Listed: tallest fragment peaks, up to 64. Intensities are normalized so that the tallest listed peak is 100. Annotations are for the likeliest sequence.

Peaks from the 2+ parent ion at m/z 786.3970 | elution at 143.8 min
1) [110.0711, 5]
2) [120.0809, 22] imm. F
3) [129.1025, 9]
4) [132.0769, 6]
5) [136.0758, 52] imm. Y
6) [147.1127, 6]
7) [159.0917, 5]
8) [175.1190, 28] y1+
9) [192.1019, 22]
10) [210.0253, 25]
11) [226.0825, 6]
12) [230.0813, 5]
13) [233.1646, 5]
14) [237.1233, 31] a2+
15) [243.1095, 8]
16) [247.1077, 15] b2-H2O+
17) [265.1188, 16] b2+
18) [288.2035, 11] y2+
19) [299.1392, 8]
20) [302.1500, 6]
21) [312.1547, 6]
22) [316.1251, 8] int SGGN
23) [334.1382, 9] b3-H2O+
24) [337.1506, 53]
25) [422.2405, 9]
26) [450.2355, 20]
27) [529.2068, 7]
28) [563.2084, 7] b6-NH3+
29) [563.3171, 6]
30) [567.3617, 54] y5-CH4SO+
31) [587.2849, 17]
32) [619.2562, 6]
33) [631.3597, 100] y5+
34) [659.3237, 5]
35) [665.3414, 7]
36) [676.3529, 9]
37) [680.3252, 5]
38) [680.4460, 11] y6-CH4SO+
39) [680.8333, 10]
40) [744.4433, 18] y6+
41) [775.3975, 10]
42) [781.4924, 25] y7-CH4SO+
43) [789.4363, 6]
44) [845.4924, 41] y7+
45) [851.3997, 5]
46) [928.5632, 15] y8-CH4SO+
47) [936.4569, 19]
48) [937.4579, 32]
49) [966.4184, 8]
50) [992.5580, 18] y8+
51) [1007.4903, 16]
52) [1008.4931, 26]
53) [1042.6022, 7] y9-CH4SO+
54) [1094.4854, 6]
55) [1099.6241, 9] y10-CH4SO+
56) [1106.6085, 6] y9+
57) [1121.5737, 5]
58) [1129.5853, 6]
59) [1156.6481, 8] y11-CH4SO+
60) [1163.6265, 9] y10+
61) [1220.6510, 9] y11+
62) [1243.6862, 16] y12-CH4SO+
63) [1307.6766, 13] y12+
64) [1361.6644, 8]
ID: YTSGGNFTIPM[Oxidation]VIR
Chance of being right: 99%
Mods: oxidation on M11
Elemental formula: C70H110N18O21S
Precursor error: -1.2 ppm
Share of listed intensity explained: 57%
Bond coverage: 10 of 13

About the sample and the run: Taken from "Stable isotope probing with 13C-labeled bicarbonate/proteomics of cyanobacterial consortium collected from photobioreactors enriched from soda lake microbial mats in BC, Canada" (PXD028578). Sample origin: Phormidium sp. OSCR. The protease used was trypsin. Instrument used: Q Exactive. Fragmentation used: HCD.